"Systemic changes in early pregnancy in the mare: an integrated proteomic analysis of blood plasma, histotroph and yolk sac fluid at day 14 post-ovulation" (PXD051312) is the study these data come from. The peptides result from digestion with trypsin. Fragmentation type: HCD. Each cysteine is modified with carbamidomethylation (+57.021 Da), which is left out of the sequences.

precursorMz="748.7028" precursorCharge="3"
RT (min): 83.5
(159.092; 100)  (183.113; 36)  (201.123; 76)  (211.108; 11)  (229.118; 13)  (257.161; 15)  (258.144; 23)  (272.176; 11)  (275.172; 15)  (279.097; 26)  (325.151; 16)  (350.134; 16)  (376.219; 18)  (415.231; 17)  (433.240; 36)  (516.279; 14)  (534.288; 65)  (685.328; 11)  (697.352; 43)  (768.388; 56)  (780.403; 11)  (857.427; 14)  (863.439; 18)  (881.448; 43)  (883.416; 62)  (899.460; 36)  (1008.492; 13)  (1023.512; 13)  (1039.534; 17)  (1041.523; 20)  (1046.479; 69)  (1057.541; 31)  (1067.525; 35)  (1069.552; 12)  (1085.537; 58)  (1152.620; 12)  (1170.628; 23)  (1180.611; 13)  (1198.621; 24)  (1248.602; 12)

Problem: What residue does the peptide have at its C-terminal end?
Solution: Lysine, symbol K.

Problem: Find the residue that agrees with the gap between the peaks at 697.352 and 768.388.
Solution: Delta = 71.036; match: alanine (A) (residue mass 71.037).

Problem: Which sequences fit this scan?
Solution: EVNADRITWIYDAYTGTQK 99%

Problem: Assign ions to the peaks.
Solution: 159.09 [immonium W], 201.12 [a2+], 211.11 [b2-H2O+], 229.12 [b2+], 257.16 [y2-H2O+], 258.14 [y2-NH3+], 275.17 [y2+], 279.10 [internal YD], 325.15 [b3-H2O+], 350.13 [internal YDA], 376.22 [y3+], 415.23 [y4-H2O+], 433.24 [y4+], 516.28 [y5-H2O+], 534.29 [y5+], 685.33 [b6+], 697.35 [y6+], 768.39 [y7+], 881.45 [b8-H2O+], 883.42 [y8+], 899.46 [b8+], 1008.49 [y17++], 1046.48 [y9+], 1057.54 [a9+], 1067.53 [b9-H2O+], 1085.54 [b9+], 1170.63 [a10+], 1180.61 [b10-H2O+], 1198.62 [b10+]

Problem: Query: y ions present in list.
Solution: y2, y3, y4, y5, y6, y7, y8, y9 and y17.

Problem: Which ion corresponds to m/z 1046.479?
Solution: You are looking at y9+ at m/z 1046.479, which corresponds to the last 9 residues (YDAYTGTQK), charge 1+.